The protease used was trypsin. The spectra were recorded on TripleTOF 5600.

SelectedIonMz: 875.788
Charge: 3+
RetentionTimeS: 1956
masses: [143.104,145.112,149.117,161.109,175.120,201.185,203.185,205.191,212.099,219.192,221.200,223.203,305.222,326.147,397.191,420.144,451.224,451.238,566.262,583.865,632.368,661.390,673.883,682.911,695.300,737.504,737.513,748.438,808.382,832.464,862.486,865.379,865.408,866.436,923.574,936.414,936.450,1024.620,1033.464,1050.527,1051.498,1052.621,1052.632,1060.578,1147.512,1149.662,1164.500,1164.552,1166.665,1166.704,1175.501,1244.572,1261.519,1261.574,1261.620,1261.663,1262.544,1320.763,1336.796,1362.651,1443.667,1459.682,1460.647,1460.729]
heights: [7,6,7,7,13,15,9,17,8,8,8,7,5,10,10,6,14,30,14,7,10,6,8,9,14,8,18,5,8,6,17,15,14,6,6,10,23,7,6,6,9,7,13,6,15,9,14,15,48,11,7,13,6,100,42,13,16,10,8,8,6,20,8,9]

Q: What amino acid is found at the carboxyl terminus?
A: Residue: arginine (R).

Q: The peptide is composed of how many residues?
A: Length: 17 residues.

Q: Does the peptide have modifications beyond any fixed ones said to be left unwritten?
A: Modified: yes (an iTRAQ 8-plex tag on the N-terminus and an iTRAQ 8-plex tag on K1).

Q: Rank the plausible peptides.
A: (+304.21)-K(+304.21)WENPTPNNAGLEDFER (secure)

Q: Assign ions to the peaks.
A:
y1 175.120
y3 451.224
y4 566.262
y5 695.300
y6 808.382
y7 865.408
y8 936.450
y11 1261.574
y12 1362.651
y13 1459.682
b1 737.513
b2 923.574
b3 1052.632
b4 1166.665
b5++ 632.368
y9-NH3 1033.464
y10-NH3 1147.512
y11-NH3 1244.572
y16-NH3++ 936.414
b4-NH3 1149.662
b6-H2O++ 673.883
a3 1024.620
int PNN 326.147